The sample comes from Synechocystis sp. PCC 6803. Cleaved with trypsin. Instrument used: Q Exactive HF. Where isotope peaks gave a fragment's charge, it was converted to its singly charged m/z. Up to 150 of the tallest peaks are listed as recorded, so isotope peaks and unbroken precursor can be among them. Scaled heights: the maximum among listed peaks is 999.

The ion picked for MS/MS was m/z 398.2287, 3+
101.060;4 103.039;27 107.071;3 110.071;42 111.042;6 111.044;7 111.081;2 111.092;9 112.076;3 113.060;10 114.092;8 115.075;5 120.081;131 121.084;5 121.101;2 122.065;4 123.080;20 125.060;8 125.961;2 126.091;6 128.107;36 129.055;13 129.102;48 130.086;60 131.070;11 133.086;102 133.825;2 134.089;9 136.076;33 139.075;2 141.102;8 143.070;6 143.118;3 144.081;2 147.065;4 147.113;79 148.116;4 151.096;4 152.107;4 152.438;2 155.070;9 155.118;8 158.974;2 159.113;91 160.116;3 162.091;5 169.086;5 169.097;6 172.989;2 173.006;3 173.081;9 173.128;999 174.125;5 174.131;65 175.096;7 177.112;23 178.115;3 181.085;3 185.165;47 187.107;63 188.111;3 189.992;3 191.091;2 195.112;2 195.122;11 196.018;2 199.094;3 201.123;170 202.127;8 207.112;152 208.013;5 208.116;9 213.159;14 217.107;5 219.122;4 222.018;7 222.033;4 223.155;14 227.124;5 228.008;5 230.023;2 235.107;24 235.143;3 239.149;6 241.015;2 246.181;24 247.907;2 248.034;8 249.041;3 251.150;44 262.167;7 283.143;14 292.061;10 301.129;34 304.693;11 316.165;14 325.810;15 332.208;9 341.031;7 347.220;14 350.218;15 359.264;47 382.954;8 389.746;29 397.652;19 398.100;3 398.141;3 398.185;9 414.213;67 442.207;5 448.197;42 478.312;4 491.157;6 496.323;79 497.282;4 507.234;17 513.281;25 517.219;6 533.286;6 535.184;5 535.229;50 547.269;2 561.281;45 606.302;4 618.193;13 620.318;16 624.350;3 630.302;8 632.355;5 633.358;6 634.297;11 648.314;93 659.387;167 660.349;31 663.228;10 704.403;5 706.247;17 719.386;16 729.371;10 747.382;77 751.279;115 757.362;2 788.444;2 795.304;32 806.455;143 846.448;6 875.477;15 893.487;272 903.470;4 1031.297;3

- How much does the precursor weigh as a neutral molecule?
  The neutral mass is 1191.664 Da, from (m/z − 1.00728) × 3.

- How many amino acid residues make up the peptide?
  Residue count: 10.

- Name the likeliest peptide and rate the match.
  SLVSFYHLVK
Estimated confidence: 99%

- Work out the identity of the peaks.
  173.128 (a2), 893.487 (y7), 201.123 (b2), 659.387 (y5), 207.112 (int SF-CO), 806.455 (y6), 120.081 (Imm-F), 159.113 (int VS-CO), 496.323 (y4), 147.113 (y1), 414.213 (int YHL), 174.131 (a2 isotope), 187.107 (int VS), 130.086 (y1-NH3), 535.229 (int SFYH), 129.102 (y1-H2O), 359.264 (y3), 185.165 (int LV-CO), 561.281 (int FYHL), 251.150 (int HL), 110.071 (Imm-H), 448.197 (int FYH), 301.129 (int YH), 136.076 (Imm-Y), 513.281 (int YHLV), 246.181 (y2), 235.107 (int SF), 875.477 (y7-H2O), 350.218 (int HLV), 223.155 (int HL-CO), 213.159 (int LV), 208.116 (int SF-CO isotope), 202.127 (b2 isotope), 169.097 (int VS-H2O), 121.084 (Imm-F isotope), 148.116 (y1 isotope), 478.312 (y4-H2O), 188.111 (int VS isotope), 160.116 (int VS-CO isotope)

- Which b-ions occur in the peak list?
  b2.

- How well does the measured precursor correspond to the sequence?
  The m/z should be 398.2290 in theory, so the error is -0.8 ppm.